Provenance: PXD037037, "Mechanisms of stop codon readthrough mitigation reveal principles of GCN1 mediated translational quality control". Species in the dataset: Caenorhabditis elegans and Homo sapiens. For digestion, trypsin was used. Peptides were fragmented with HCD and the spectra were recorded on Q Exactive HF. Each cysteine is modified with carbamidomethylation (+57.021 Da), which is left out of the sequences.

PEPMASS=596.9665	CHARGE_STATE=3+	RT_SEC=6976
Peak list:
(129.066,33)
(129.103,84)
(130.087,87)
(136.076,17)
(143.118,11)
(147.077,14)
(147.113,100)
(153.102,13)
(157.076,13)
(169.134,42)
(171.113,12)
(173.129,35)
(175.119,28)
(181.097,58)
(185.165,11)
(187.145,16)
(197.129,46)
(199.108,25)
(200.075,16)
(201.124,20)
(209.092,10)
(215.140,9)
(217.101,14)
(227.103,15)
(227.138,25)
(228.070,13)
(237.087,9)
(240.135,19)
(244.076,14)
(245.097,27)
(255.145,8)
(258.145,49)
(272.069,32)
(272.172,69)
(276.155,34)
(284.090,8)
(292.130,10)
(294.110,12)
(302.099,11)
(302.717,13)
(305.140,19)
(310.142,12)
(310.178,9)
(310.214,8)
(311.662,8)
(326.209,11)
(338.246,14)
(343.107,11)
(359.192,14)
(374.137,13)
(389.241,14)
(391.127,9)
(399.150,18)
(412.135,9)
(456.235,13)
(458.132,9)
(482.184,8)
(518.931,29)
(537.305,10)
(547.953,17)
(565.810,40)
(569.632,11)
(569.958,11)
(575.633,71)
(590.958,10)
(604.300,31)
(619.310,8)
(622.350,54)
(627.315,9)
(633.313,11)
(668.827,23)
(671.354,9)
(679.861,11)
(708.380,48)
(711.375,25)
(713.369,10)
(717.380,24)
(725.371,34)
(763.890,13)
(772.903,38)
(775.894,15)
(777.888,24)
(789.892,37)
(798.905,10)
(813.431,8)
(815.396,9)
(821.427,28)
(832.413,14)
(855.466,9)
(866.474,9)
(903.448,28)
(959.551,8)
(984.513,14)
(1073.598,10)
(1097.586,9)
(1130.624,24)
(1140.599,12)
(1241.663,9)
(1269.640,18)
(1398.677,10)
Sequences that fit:
* M(+15.99)PEGDLGNTIREALEK - 99%
Mass error: +3.0 ppm | Matched intensity: 43% | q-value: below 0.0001 | Organism: Caenorhabditis elegans | Precursor neutral mass: 1787.878 Da
Peak annotations: y1+ (147.113) | y1-NH3+ (130.087) | y1-H2O+ (129.103) | parent-CH4SO+++ (575.633) | b2-CH4SO+ (181.097) | y11++ (622.350) | y2-H2O+ (258.145) | y13++ (708.380) | y10++ (565.810) | y14++ (772.903) | y2+ (276.155) | y15++ (821.427) | b2+ (245.097) | y10+ (1130.624) | PEGD internal (399.150) | y15+++ (547.953) | a2+ (217.101) | y3+ (389.241) | y14-H2O++ (763.890) | b3+ (374.137) | b3-CH4SO+ (310.142) | EGD internal (302.099) | y12++ (679.861) | y9+ (1073.598) | y9++ (537.305) | parent-H2O+++ (590.958) | y12-NH3++ (671.354) | EGD-H2O internal (284.090) | y8+ (959.551)